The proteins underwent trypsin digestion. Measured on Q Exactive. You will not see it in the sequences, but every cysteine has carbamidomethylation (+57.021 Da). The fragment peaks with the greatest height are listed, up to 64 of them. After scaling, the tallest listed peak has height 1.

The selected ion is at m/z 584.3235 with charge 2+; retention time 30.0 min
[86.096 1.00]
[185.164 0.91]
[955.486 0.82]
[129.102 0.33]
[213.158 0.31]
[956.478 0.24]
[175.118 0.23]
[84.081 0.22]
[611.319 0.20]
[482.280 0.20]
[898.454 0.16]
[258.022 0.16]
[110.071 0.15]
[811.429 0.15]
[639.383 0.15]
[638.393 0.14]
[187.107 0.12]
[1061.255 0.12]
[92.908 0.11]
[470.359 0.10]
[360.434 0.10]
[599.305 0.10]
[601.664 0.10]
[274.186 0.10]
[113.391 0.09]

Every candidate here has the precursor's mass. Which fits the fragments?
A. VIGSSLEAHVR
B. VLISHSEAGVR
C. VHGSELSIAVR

A fits best. Matched ions (b and y): 7 for A, 4 for B and 2 for C.

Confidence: 0.99
Matched peaks: 86.096 (imm. L/I); 110.071 (imm. H); 175.118 (y1); 185.164 (a2); 213.158 (b2); 274.186 (y2); 482.280 (y4); 611.319 (y5); 811.429 (y7); 898.454 (y8); 955.486 (y9)